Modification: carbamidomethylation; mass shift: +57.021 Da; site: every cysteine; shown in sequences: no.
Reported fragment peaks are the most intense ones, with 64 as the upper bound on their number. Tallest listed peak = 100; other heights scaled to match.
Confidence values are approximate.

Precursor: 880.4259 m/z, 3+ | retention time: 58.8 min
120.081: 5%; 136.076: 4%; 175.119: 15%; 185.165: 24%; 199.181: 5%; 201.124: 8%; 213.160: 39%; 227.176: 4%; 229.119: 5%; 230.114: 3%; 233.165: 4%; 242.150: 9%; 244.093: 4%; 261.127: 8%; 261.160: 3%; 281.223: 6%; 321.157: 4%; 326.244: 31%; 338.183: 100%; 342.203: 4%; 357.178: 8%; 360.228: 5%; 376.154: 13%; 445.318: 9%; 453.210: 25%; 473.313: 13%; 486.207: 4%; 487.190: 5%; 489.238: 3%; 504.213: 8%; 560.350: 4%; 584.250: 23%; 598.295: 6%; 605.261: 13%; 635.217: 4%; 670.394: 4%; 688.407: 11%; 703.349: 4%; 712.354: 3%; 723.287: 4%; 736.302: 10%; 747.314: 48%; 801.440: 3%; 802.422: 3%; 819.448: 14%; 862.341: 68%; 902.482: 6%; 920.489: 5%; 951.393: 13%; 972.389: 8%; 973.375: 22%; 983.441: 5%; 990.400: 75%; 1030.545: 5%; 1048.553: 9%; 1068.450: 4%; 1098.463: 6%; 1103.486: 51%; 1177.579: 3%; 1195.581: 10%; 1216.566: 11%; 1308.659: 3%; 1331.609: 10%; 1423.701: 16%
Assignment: VLLFSQMTQM[Oxidation]LDILQDYMDYR
Estimated confidence: 99%
Other possibilities: none found
Theoretical neutral mass: 2638.2481 Da | Share of listed intensity explained: 90% | Backbone bonds with an ion: 19 of 20 | Measured neutral mass: 2638.256 Da | Residues the ladder does not order: V1-L2
Ion assignments:
120.081: 5% immonium F; 136.076: 4% immonium Y; 175.119: 15% y1; 185.165: 24% a2; 199.181: 5% internal LL-CO; 201.124: 8% internal LD-CO; 213.160: 39% b2; 227.176: 4% internal LL; 229.119: 5% internal LD; 230.114: 3% internal TQ; 233.165: 4% internal LF-CO; 242.150: 9% internal LQ; 244.093: 4% internal QD; 261.127: 8% internal M[Oxidation]L; 261.160: 3% internal LF; 281.223: 6% n/a; 321.157: 4% y2-NH3; 326.244: 31% b3; 338.183: 100% y2; 342.203: 4% internal LDI; 357.178: 8% internal LQD; 360.228: 5% n/a; 376.154: 13% internal M[Oxidation]LD; 445.318: 9% a4; 453.210: 25% y3; 473.313: 13% b4; 486.207: 4% n/a; 487.190: 5% y7-NH3++; 489.238: 3% internal M[Oxidation]LDI; 504.213: 8% internal QM[Oxidation]LD; 560.350: 4% b5; 584.250: 23% y4; 598.295: 6% n/a; 605.261: 13% n/a; 635.217: 4% n/a; 670.394: 4% b6-H2O; 688.407: 11% b6; 703.349: 4% n/a; 712.354: 3% n/a; 723.287: 4% n/a; 736.302: 10% n/a; 747.314: 48% y5; 801.440: 3% b7-H2O; 802.422: 3% b7-NH3; 819.448: 14% b7; 862.341: 68% y6; 902.482: 6% b8-H2O; 920.489: 5% b8; 951.393: 13% n/a; 972.389: 8% y7-H2O; 973.375: 22% y7-NH3; 983.441: 5% n/a; 990.400: 75% y7; 1030.545: 5% b9-H2O; 1048.553: 9% b9; 1068.450: 4% n/a; 1098.463: 6% n/a; 1103.486: 51% y8; 1177.579: 3% b10-H2O; 1195.581: 10% b10; 1216.566: 11% y9; 1308.659: 3% b11; 1331.609: 10% y10; 1423.701: 16% b12

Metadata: The origin of the sample is Homo sapiens. Digested with trypsin. MS2 fragmentation method: HCD.